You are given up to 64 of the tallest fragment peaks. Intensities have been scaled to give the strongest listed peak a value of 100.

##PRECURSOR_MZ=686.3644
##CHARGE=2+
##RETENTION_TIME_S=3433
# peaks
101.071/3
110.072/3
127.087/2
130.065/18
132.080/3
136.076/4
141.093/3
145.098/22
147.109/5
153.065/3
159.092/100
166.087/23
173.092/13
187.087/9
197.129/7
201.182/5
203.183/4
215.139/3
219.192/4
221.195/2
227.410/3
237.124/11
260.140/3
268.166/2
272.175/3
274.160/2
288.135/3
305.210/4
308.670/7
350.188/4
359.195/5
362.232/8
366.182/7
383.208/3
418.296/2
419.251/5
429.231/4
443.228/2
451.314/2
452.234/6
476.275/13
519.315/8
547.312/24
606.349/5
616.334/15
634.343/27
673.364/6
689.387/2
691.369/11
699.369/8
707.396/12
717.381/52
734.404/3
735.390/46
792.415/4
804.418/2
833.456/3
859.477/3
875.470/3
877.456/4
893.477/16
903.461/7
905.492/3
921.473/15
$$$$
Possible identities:
- (+304.21)-GGGASTWLTAF (prob. 0.99)
Formula: C56[13C]7H94N15[15N]O18 | Theoretical neutral mass: 1370.7137 Da | Error: +0.4 ppm | Explained intensity: 72% | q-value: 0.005 | Precursor neutral mass: 1370.714 Da
Labelled peaks: internal TA-CO (145.10), imm(W) (159.09), y1 (166.09), internal TA (173.09), internal LT-H2O (197.13), internal LT (215.14), y2 (237.12), internal TW-CO (260.14), internal TW (288.14), tag ion (305.21), b1 (362.23), b2 (419.25), b3 (476.28), a4 (519.32), b4 (547.31), a5 (606.35), b5-H2O (616.33), b5 (634.34), a6 (707.40), b6-H2O (717.38), b6 (735.39), a7 (893.48), b7-H2O (903.46), b7 (921.47)

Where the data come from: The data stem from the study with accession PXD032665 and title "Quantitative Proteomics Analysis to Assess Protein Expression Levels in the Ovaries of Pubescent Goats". Species: Capra hircus. Sample conditions: strain: Anhui white goat; material: ovary; itraq mix: prepubertal and pubertal ovaries. Cleavage enzyme: trypsin. Instrument = Q Exactive HF.